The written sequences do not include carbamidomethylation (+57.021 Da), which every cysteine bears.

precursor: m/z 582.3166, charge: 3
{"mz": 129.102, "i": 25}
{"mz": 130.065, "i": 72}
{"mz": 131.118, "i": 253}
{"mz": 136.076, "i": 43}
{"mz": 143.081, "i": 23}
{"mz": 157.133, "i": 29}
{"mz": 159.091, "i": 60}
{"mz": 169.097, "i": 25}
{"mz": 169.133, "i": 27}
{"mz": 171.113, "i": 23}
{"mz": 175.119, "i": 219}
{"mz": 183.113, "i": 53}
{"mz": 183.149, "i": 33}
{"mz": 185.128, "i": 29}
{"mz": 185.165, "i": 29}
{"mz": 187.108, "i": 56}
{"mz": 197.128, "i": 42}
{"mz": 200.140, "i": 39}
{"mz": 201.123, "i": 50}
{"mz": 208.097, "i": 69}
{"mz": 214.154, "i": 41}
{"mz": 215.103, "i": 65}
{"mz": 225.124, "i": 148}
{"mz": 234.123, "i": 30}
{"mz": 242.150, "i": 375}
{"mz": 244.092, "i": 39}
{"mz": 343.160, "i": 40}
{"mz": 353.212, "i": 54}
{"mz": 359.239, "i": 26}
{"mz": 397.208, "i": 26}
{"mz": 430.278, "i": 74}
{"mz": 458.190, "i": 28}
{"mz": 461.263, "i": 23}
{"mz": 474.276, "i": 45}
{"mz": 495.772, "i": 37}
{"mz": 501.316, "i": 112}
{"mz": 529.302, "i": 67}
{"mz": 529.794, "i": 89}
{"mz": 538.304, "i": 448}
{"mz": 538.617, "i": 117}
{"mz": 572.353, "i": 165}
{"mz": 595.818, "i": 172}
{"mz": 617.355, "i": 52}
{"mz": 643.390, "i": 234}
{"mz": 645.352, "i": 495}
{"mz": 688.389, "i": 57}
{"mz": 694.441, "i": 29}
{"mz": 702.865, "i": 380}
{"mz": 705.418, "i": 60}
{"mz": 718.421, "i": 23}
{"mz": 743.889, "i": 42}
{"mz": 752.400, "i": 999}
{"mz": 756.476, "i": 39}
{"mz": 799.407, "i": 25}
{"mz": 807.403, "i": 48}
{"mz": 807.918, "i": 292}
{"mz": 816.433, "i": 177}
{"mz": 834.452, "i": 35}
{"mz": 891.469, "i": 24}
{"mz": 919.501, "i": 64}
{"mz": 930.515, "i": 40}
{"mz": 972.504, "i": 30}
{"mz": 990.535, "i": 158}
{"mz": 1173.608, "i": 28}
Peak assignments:
175.119,y1
705.418,y6
353.212,y6++
834.452,y7
474.276,y8++
538.304,y9++
595.818,y10++
645.352,y11++
702.865,y12++
752.400,y13++
816.433,y14++
242.150,b2
461.263,y3-NH3
617.355,y5-NH3
688.389,y6-NH3
930.515,y8-NH3
529.302,y9-H2O++
529.794,y9-NH3++
1173.608,y10-NH3
743.889,y13-NH3++
807.918,y14-NH3++
225.124,b2-NH3
214.154,a2
187.108,int VD-CO
215.103,int VD
244.092,int DQ
343.160,int QVD
458.190,int DVDQ
Matches:
  IQVDVDQIEAGVFRR (prob. 99%)
Mods: none
Formula: C76H125N23O24
Theoretical neutral mass: 1743.9268 Da
Precursor mass error: +0.7 ppm
Share of listed intensity explained: 68%
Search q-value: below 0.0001
Source protein: Magnesium transport protein CorA (corA, Q0RSY6)
Protein positions: 227-241
Organism: Frankia alni
Measured neutral mass: 1743.928 Da
Probably co-isolated: VTGPHLISNALAAAALAR/3 at m/z 582.67, with b2 201.123, y3 359.239, y4 430.278, y5 501.316, y6 572.353, y7 643.390, b7 718.421, y8 756.476, b9 919.501, b10 990.535

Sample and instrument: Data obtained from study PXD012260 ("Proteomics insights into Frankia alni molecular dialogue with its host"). Taxon: Frankia alni ACN14a. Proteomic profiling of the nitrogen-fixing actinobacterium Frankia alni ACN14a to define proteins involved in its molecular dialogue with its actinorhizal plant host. Recorded for this sample: strain: ACN14a. Protease for the digest: trypsin. Instrument: Q Exactive.